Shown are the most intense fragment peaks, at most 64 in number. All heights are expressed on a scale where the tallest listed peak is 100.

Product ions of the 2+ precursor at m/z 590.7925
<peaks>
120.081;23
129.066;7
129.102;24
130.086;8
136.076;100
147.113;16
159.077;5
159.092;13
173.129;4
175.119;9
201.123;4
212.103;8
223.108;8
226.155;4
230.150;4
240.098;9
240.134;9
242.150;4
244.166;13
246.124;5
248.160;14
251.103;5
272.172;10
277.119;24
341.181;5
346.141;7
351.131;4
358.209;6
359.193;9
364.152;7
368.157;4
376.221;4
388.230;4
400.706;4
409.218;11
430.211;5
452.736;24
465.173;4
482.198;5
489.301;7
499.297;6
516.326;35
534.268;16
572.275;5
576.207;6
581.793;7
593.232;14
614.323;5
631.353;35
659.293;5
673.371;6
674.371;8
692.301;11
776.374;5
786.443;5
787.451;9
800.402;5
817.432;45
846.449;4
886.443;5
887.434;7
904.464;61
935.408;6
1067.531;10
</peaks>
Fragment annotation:
ion	m/z
y1-H2O	129.102
y1-NH3	130.086
immonium Y	136.076
y1	147.113
immonium W	159.092
YS-CO internal	223.108
YS internal	251.103
b2	277.119
b3-H2O	346.141
b3	364.152
y6-NH3²⁺	400.706
y6²⁺	409.218
y7²⁺	452.736
y4-NH3	499.297
y4	516.326
y8²⁺	534.268
y5-NH3	614.323
y5	631.353
y6-NH3	800.402
y6	817.432
y7-NH3	887.434
y7	904.464
b7	935.408
y8	1067.531
Best hit: (ac)-AYSWDNRVK (near certain)
Chemical formula: C53H77N15O16
Theoretical neutral mass: 1179.5673 Da
Error: +2.7 ppm

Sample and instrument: The protease used was trypsin. Spectra from Orbitrap Fusion Lumos.